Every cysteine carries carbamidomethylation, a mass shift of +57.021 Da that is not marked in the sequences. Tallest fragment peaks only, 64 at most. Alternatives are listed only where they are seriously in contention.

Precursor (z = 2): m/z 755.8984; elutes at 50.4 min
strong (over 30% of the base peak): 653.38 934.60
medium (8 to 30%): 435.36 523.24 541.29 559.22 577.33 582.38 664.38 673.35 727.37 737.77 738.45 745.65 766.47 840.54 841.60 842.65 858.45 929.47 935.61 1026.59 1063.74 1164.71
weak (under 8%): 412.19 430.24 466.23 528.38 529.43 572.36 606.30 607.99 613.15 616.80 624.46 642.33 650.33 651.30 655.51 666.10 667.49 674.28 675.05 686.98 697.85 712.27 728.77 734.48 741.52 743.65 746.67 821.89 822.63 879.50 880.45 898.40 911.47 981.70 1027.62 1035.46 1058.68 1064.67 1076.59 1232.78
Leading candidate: SGTTTEPAIAFRIF
Reliability: 99%
PTMs: none; Monoisotopic mass: 1509.7827 Da; Mass error: -0.3 ppm; Backbone bonds with an ion: 8 of 13; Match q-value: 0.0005; Specificity: one end was not made by the enzyme; Residues the ladder does not order: S1-T4, P7-A8, I13-F14
Peak assignments: 430.24 b5-H2O; 435.36 y3; 559.22 b6-H2O; 577.33 b6; 582.38 y4; 653.38 y5; 727.37 b8-H2O; 766.47 y6; 840.54 b9-H2O; 858.45 b9; 911.47 b10-H2O; 929.47 b10; 934.60 y8; 935.61 y8 13C; 1063.74 y9; 1064.67 y9 13C; 1076.59 b11; 1164.71 y10; 1232.78 b12

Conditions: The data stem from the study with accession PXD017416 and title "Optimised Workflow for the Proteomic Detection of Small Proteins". Organism(s): Bacillus subtilis subsp. subtilis str. 168. The sample: strain: 168 trp+; material: cells (intracellular proteins); extract: Lys-C digest; method: LTQ Orbitrap Elite, CID. Precursors were fragmented using CID. Fragment masses are of low resolution, good to about 0.5 m/z.